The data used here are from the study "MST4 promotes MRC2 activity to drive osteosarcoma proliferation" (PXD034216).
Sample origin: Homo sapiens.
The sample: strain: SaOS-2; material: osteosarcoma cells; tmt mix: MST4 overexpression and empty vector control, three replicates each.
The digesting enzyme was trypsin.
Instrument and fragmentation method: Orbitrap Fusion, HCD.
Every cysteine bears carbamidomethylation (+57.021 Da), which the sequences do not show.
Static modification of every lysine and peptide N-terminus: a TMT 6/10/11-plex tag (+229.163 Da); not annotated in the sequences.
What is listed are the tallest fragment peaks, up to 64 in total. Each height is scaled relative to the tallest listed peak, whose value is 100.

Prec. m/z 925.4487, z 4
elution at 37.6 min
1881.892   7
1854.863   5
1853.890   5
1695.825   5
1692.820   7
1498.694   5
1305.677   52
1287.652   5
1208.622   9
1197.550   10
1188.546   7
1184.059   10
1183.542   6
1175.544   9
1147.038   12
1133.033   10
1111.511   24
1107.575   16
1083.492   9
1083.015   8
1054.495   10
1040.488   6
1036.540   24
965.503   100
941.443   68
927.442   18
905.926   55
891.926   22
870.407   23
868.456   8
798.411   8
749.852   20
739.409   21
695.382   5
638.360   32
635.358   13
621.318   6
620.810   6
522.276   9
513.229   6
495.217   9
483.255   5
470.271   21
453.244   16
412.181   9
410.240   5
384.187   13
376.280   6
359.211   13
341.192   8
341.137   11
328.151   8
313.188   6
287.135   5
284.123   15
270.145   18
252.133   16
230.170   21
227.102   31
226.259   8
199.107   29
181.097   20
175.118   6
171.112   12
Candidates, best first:
1. EYLYGGGRDEEPSGAAPEGGATPTAAPETPAPPTR: very strong
Calculated mass: 3697.7699 Da
Explained intensity: 81%
From protein: PDZ domain-containing protein 8 (PDZD8, Q8NEN9)
Residues: 58-92
Taxon: Homo sapiens
Neutral mass: 3697.766 Da
Order taken from the database: Y4-D9, P12-G14, P17-E18, P30-A31, P32-T34
Marked peaks:
- int TP-CO, 171.112
- y1, 175.118
- int TP-H2O, 181.097
- int TP, 199.107
- int EP, 227.102
- whole tag, 230.170
- int ATP-H2O, 252.133
- int ATP, 270.145
- int PEG, 284.123
- int SGAA, 287.135
- int PET, 328.151
- b1, 359.211
- int PSGAA, 384.187
- int PEGGA, 412.181
- y4-NH3, 453.244
- y4, 470.271
- y9^2, 483.255
- int PEGGAT, 513.229
- b2, 522.276
- b9^2, 620.810
- b3, 635.358
- y6, 638.360
- y7, 739.409
- b11^2, 749.852
- y8, 868.456
- b14^2, 870.407
- b15^2, 905.926
- b16^2, 941.443
- y9, 965.503
- y10, 1036.540
- b18^2, 1054.495
- y11, 1107.575
- b20^2, 1111.511
- b21^2, 1147.038
- b22-H2O^2, 1188.546
- b22^2, 1197.550
- y12, 1208.622
- y13, 1305.677
- b11, 1498.694
- a16, 1853.890
- b16, 1881.892